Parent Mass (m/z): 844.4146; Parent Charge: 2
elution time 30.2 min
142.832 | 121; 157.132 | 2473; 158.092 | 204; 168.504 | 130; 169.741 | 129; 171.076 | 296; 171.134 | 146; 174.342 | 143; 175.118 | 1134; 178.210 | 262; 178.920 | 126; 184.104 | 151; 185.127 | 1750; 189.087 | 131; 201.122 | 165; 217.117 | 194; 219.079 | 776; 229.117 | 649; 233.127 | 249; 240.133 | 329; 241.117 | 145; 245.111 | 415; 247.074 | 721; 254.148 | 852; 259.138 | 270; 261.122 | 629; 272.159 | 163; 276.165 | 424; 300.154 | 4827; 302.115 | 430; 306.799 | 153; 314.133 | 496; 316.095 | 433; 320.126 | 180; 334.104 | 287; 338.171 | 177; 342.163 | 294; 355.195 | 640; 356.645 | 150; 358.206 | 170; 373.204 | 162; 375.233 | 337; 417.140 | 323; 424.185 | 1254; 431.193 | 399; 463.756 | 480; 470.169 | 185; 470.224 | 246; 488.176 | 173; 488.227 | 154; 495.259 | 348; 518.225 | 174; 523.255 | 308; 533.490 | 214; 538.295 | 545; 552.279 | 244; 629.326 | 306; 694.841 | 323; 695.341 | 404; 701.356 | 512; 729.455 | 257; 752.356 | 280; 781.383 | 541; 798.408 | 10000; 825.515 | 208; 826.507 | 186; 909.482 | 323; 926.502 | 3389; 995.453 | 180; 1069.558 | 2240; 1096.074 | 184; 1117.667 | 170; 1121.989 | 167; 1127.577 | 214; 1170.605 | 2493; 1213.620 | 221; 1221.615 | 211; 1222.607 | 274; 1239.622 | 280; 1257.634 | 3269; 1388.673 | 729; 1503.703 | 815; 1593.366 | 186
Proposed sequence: ALDMSTE[Methyl]KPYYVTR
Certainty: highly likely
Modifications: methylation on E7
Theoretical neutral mass: 1686.8287 Da
Precursor error: -8.3 ppm
Explained intensity: 86%
From protein: DUF2911 domain-containing protein (Fjoh_2778, A5FG64)
Protein's organism: Flavobacterium johnsoniae
Neutral mass: 1686.815 Da
Fragment assignments: 157.132: a2, 158.092: y1-NH3, 171.076: internal ST-H2O, 175.118: y1, 185.127: b2, 189.087: internal ST, 201.122: internal VT, 217.117: internal TE[Methyl]-CO, 219.079: internal MS, 229.117: internal LD, 233.127: internal PY-CO, 245.111: internal TE[Methyl], 247.074: internal DM, 259.138: y2-NH3, 261.122: internal PY, 272.159: a3, 276.165: y2, 300.154: b3, 302.115: internal MST-H2O, 316.095: internal DMS-H2O, 320.126: internal MST, 334.104: internal DMS, 355.195: internal TE[Methyl]K-H2O, 358.206: y3-NH3, 373.204: internal TE[Methyl]K, 375.233: y3, 424.185: internal PYY, 431.193: b4, 463.756: y7^2+, 518.225: b5, 523.255: internal PYYV, 538.295: y4, 552.279: internal KPYY, 629.326: y10^2+, 694.841: y11^2+, 695.341: y11^2+ iso1, 701.356: y5, 752.356: y12^2+, 781.383: y6-NH3, 798.408: y6, 909.482: y7-NH3, 926.502: y7, 1069.558: y8, 1170.605: y9, 1239.622: y10-H2O, 1257.634: y10, 1388.673: y11, 1503.703: y12

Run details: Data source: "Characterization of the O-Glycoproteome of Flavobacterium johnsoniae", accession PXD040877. Species: Flavobacterium johnsoniae UW101. Recorded for this sample: strain: UW101; material: soluble fraction; extract: SDS-PAGE gel bands, trypsin digest. Digestion of the proteins employed trypsin. For these measurements the instrument was Orbitrap Fusion Lumos.